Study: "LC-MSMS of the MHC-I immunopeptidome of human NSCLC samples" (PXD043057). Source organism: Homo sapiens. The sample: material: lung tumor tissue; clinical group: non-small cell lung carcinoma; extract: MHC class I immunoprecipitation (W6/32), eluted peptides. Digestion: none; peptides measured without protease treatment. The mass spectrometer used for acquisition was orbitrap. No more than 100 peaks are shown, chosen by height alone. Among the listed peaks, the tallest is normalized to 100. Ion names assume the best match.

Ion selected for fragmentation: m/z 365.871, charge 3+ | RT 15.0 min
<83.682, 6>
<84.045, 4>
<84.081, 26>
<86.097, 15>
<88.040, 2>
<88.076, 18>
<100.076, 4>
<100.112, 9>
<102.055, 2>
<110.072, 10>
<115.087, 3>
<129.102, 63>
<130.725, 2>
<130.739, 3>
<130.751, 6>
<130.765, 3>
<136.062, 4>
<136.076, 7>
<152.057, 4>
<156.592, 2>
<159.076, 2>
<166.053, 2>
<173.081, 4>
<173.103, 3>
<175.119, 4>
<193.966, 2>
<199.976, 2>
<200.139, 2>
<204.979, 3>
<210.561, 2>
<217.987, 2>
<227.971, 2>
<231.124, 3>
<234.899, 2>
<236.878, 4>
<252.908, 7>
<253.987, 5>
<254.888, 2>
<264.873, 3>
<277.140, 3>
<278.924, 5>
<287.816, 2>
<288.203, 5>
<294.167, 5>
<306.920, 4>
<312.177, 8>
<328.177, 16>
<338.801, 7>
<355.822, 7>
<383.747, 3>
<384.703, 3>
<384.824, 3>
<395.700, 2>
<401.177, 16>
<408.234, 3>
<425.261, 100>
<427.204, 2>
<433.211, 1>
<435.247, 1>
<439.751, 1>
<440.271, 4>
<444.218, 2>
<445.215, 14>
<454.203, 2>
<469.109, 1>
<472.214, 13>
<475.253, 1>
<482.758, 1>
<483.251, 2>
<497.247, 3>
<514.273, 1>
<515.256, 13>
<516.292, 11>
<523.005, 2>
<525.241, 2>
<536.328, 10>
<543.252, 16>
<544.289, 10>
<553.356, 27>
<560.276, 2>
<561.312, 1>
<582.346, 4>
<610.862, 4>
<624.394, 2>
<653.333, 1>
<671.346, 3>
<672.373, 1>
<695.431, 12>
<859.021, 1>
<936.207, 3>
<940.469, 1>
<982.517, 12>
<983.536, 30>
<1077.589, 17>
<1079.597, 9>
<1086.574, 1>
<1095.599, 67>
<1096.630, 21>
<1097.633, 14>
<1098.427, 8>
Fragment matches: y2 = 288.203; y3 = 425.261; y4 = 553.356; y5 = 624.394; y6 = 695.431; b3 = 401.177; b4 = 472.214; b5 = 543.252; b6 = 671.346; b8^2 = 482.758; y3-17 = 408.234; y4-17 = 536.328; b4-18 = 454.203; b5-18 = 525.241; b6-18 = 653.333; b7-18^2 = 395.700; a1 = 102.055; a4 = 444.218; a5 = 515.256; precursor = 1095.599; imm(E-18) = 84.045; imm(K-17) = 84.081; imm(L/I) = 86.097; imm(D) = 88.040; imm(H) = 110.072
Plausible peptides:
  ERDAAKHRL - secure
Elemental formula: C45H78N18O14
Intensity explained: 45%
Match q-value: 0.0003